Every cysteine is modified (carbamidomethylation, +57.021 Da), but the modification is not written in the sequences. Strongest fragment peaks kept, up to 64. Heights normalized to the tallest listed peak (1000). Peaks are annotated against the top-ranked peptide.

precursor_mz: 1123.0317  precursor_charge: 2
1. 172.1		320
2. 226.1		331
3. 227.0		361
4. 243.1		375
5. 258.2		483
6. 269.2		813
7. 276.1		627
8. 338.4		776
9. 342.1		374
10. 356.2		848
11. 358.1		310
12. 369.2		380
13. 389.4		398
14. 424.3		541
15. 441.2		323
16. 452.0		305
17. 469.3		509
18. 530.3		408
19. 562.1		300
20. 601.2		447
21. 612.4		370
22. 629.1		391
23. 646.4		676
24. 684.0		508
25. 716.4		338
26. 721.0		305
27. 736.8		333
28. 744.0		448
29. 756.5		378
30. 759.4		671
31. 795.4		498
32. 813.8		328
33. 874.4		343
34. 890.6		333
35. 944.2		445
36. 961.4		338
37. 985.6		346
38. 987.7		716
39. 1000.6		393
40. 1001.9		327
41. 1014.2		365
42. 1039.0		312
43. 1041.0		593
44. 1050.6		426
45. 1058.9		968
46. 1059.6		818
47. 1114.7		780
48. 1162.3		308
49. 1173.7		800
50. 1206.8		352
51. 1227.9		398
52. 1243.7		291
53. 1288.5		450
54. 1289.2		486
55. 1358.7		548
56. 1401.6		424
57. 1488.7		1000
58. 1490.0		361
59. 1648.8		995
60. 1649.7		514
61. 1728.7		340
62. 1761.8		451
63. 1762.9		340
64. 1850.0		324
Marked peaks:
| m/z | ion |
|---|---|
| 276.1 | y2 +EK |
| 389.4 | y3 +I |
| 646.4 | y5 +EQ |
| 759.4 | y6 +I |
| 874.4 | y7 +D |
| 987.7 | y8 +L |
| 1173.7 | y10 +GE |
| 1288.5 | y11 +D |
| 1401.6 | y12 +L |
| 1488.7 | y13 +S |
| 1648.8 | y14 +C |
| 1761.8 | y15 +L |
| 1058.9 | y19++ |
| 226.1 | b3 +GAP |
| 1728.7 | b17 |
| 1649.7 | y14 isotope |
| 1762.9 | y15 isotope |
Proposed peptide: GAPGNSLCSLDGELDIEQIEK (secure, 99%)
PTMs: only the fixed ones
Monoisotopic mass: 2244.0580 Da
Cleavages seen: 15 of 20
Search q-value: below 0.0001
Neutral mass: 2244.049 Da
Residues whose order the peaks leave open: G1-A2, G4-S6, G12-E13, E20-K21

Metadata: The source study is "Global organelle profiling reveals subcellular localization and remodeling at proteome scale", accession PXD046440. Organisms in this study: Homo sapiens and Human coronavirus OC43. Recorded for this sample: strain: HEK293; material: cells. Peptides were produced with trypsin as the protease. These are HCD spectra acquired on Orbitrap Fusion Lumos. Fragment masses are of low resolution, good to about 0.5 m/z.